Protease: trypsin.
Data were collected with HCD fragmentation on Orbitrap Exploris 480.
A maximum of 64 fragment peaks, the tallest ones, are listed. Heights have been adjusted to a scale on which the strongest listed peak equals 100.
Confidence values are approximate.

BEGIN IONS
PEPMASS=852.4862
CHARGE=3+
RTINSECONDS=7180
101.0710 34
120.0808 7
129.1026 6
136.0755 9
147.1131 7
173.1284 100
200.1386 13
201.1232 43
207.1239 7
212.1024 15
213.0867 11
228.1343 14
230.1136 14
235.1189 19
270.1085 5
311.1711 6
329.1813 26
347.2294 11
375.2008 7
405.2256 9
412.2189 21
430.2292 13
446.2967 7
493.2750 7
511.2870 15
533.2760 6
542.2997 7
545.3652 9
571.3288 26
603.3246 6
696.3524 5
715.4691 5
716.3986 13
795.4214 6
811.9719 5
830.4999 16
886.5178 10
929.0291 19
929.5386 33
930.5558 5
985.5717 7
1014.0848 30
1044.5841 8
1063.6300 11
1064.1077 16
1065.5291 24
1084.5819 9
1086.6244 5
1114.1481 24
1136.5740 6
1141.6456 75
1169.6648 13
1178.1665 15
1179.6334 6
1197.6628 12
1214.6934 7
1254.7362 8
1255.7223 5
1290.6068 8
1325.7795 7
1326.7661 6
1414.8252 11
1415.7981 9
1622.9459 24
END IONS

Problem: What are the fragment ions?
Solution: 173.1284 [a2], 1141.6456 [y11], 201.1232 [b2], 101.0710 [imm Q], 929.5386 [y18^2 isotope], 1014.0848 [y20^2], 571.3288 [y11^2], 329.1813 [b3], 1622.9459 [y16], 1114.1481 [y22^2], 412.2189 [b4-H2O], 235.1189 [internal PH], 929.0291 [y18^2], 830.4999 [y8], 511.2870 [b5-H2O], 1178.1665 [y23^2], 212.1024 [internal QT-H2O], 230.1136 [internal QT], 228.1343 [internal VQ], 430.2292 [b4], 1169.6648 [y23-NH3^2], 200.1386 [internal VQ-CO], 1414.8252 [b14], 213.0867 [internal PD], 1063.6300 [y21^2], 347.2294 [y3], 405.2256 [internal GIPH], 545.3652 [y5], 1044.5841 [y10], 1254.7362 [y12], 446.2967 [y4], 207.1239 [internal PH-CO], 147.1131 [y1], 1325.7795 [y13], 985.5717 [y19^2], 603.3246 [internal PHPSLA], 311.1711 [b3-H2O], 129.1026 [y1-H2O], 811.9719 [y16^2], 715.4691 [y7]

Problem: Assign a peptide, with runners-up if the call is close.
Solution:
1) TVQTVGIPHPSLALPDVDAVVVSLK	secure

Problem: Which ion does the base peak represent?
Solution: m/z 173.1284 is a2: the first 2 residues (TV), charge 1+, minus CO.

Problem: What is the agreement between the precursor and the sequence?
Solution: Theoretical m/z 852.4863; mass error -0.1 ppm.

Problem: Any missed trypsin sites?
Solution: There are none.